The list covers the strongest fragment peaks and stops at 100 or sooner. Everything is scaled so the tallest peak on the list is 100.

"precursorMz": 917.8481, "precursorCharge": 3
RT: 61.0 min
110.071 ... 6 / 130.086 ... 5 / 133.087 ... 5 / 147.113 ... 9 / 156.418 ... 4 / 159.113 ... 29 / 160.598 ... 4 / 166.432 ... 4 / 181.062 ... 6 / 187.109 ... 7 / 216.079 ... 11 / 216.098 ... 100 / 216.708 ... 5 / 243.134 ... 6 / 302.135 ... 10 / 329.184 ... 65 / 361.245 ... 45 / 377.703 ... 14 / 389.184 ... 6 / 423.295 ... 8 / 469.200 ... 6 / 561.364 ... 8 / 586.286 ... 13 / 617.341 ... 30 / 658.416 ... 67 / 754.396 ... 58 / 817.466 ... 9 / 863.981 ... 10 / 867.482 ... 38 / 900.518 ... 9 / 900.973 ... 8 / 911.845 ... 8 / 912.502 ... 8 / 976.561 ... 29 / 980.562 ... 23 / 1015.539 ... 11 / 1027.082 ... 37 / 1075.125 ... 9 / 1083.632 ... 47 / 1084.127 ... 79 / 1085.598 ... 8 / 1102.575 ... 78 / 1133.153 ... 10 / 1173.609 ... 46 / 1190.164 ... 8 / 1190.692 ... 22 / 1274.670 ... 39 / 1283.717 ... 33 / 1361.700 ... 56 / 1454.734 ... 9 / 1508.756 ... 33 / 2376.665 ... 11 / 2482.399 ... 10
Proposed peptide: SVDANVLTPIRSLEYLLLHSNQLR (very likely, 90%)
Calculated mass: 2750.5079 Da
Source protein: Podocan (PODN, Q7Z5L7)
Explained peaks:
110.07	imm(H)
159.11	a2
187.11	b2
302.14	b3
377.70	y6++
469.20	b5-H2O
586.29	b6
617.34	y5
754.40	y6
817.47	y21+++
867.48	y7
911.85	precursor-H2O+++
976.56	y16++
980.56	y8
1027.08	y17++
1075.13	y18-NH3++
1083.63	y18++
1084.13	y18++ iso1
1133.15	y19++

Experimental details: Sample source (organism): Homo sapiens. Digested with trypsin. Method used for fragmentation: HCD.